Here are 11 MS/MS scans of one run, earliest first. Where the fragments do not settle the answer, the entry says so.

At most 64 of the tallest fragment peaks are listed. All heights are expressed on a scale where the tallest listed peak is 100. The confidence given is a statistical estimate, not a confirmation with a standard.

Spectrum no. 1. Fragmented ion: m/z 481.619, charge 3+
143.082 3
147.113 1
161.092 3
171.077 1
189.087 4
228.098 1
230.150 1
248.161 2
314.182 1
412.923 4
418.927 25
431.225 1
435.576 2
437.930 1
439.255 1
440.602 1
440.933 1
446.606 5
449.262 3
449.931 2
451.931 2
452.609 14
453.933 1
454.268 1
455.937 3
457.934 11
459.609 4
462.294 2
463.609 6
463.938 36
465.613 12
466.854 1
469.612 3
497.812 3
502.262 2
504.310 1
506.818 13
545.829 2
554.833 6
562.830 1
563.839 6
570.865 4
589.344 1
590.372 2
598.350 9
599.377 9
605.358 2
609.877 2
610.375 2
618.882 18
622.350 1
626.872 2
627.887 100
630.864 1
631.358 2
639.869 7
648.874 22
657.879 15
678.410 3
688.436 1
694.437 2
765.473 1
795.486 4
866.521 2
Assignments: none
Possible identities: no reliable match

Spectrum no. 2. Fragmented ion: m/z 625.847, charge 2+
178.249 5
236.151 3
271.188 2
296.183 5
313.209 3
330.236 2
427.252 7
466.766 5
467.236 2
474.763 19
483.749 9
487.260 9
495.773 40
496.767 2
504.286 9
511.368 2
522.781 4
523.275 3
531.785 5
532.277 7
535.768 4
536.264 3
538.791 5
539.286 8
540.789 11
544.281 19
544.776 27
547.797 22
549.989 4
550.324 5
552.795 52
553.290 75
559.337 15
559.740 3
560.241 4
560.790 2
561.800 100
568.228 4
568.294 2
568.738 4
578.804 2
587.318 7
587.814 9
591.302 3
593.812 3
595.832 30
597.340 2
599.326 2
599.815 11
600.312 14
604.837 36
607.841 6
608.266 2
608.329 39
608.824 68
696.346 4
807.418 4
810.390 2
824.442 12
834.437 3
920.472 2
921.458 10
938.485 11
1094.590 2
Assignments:
296.183: b2-NH3
313.209: b2
427.252: b3
487.260: b7-NH3(2+)
495.773: b7(2+)
539.286: y8-NH3(2+)
544.281: b8-NH3(2+)
547.797: y8(2+)
552.795: b8(2+)
807.418: y6-NH3
824.442: y6
834.437: b6
921.458: y7-NH3
938.485: y7
1094.590: y8
Possible identities:
- RRNPYFRNK (99%)

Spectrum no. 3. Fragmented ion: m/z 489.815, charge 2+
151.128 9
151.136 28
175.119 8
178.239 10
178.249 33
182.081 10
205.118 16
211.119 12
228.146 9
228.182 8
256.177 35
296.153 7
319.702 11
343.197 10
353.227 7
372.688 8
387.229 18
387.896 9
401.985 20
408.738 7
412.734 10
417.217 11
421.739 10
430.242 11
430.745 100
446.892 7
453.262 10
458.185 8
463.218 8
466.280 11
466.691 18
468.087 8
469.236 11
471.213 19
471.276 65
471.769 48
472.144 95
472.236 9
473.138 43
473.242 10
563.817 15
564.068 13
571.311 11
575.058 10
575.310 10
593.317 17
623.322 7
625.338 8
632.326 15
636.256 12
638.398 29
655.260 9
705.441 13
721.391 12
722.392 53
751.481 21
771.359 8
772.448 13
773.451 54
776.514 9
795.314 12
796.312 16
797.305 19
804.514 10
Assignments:
175.119: y1
211.119: b2-NH3
228.146: b2
256.177: y2-H2O
319.702: y6(2+)
353.227: b7(2+)
638.398: y6
705.441: b7
751.481: y7
776.514: a8
804.514: b8
Possible identities:
- ARIPPVAVR (60%)

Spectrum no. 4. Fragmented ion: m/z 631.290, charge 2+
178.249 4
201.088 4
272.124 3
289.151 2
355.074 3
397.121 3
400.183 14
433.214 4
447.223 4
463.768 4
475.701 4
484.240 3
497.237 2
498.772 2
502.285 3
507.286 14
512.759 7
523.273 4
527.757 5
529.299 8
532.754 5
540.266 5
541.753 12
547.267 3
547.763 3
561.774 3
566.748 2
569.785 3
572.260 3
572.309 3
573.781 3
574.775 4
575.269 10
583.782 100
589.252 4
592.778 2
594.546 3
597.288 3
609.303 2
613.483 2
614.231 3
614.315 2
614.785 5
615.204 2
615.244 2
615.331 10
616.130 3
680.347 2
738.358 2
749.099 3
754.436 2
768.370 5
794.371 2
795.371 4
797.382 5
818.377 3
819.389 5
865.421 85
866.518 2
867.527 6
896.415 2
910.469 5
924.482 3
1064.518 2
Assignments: none
Possible identities: no peptide assigned

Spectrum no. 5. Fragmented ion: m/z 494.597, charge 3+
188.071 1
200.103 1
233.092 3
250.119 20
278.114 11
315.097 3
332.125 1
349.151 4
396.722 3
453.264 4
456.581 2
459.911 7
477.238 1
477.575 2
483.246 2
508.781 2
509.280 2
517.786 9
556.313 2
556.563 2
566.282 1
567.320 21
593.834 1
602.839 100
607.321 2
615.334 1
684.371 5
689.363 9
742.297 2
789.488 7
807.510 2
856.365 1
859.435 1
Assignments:
200.103: int(QA)
250.119: a2
278.114: b2
332.125: b3-NH3
349.151: b3
396.722: y7(2+)
453.264: y8(2+)
456.581: y12(3+)
508.781: y9-H2O(2+)
509.280: y9-H2O(2+)+i
517.786: y9(2+)
567.320: y10(2+)
593.834: y11-H2O(2+)
602.839: y11(2+)
607.321: y5
684.371: y12(2+)
Possible identities:
- NYAVELGKNQAKF (98%)

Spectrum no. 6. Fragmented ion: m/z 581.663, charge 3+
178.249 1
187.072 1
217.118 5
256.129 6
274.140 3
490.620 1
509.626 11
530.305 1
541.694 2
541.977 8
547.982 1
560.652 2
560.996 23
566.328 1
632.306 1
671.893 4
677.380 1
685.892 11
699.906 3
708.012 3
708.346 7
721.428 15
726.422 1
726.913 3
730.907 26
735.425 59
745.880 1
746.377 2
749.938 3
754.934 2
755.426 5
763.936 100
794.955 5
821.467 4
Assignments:
217.118: y2
256.129: y3-H2O
274.140: y3
530.305: y14(3+)
677.380: b12-NH3(2+)
685.892: b12(2+)
726.422: b13-H2O(2+)
726.913: b13-NH3(2+)
730.907: y13(2+)
735.425: b13(2+)
754.934: b14-H2O(2+)
755.426: b14-NH3(2+)
763.936: b14(2+)
794.955: y14(2+)
Possible identities:
- GPKPLFRRMSSLVGPT (90%)

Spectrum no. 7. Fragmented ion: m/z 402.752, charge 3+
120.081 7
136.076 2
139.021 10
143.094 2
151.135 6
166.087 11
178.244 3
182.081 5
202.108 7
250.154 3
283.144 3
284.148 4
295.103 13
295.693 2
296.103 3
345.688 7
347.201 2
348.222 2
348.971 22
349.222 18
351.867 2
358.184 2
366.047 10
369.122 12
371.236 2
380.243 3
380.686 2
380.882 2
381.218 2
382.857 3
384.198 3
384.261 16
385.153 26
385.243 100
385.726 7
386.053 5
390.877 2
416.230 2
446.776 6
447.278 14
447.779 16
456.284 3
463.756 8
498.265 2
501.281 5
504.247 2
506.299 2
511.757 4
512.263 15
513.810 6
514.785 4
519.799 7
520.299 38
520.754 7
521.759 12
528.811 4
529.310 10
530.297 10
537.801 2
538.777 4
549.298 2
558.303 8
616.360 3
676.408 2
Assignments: none
Possible identities: unassigned

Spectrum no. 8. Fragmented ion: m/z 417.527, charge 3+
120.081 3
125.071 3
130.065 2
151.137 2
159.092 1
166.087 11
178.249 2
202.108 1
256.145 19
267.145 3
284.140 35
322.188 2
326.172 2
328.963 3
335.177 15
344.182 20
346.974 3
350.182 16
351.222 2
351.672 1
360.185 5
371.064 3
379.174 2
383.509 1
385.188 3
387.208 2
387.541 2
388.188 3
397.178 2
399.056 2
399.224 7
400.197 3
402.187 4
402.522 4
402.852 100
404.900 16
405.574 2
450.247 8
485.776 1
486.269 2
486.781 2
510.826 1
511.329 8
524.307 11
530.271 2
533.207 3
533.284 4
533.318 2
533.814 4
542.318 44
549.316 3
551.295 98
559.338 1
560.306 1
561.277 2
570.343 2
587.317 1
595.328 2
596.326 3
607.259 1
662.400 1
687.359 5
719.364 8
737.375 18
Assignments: none
Possible identities: no reliable match

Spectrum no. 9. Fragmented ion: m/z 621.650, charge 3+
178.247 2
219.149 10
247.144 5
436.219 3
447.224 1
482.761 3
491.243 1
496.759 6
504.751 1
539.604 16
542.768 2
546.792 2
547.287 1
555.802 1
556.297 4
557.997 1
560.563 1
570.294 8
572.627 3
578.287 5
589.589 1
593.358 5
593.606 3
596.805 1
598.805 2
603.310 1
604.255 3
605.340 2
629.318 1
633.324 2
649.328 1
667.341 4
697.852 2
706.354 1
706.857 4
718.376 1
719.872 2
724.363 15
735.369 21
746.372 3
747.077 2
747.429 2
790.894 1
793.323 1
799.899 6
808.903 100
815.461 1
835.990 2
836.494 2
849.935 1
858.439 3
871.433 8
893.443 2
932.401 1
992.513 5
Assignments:
219.149: a2
247.144: b2
436.219: y9(2+)
496.759: b8(2+)
504.751: y10(2+)
539.604: y15(3+)
570.294: b9(2+)
572.627: y16(3+)
598.805: b10(2+)
633.324: y12(2+)
649.328: y7-H2O
667.341: y7
697.852: y13-H2O(2+)
706.354: y8-H2O
706.857: y13(2+)
719.872: b13(2+)
724.363: y8
735.369: y14(2+)
799.899: y15-H2O(2+)
808.903: y15(2+)
858.439: y16(2+)
871.433: y9
992.513: b8
Possible identities:
- FVFGFRTHFGGGKTTGF (99%)

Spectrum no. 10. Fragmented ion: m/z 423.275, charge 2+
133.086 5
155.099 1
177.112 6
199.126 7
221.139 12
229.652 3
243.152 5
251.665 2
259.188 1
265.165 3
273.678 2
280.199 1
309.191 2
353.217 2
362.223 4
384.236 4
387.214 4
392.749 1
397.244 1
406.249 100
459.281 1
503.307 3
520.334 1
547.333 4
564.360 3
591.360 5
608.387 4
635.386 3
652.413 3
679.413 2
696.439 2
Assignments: none
Possible identities: no confident match

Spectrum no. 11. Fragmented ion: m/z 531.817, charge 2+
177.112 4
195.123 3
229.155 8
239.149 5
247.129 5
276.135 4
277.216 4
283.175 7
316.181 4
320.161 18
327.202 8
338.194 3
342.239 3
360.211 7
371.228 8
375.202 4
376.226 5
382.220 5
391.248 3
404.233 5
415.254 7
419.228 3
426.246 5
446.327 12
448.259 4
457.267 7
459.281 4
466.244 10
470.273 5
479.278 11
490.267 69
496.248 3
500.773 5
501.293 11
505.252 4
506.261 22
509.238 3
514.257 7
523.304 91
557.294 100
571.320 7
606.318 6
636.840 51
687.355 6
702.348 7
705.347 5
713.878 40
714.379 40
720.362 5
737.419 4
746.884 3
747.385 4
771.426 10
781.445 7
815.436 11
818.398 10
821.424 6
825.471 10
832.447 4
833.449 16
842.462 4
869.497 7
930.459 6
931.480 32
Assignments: none
Possible identities: unassigned

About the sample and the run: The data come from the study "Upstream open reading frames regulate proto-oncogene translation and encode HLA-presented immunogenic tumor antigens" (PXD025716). The sample was prepared from Homo sapiens. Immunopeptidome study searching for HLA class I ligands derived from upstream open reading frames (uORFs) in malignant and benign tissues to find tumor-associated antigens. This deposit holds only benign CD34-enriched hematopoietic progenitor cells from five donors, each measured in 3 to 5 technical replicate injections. The sample: material: CD34-enriched hematopoietic progenitor cells from mobilized blood; clinical group: benign (no hematological malignancy); extract: HLA class I peptides (W6/32 immunoaffinity); method: nano-LC-MS/MS, Orbitrap Fusion Lumos, CID, positive. These peptides were analyzed without prior protease digestion. The spectra were recorded with CID fragmentation.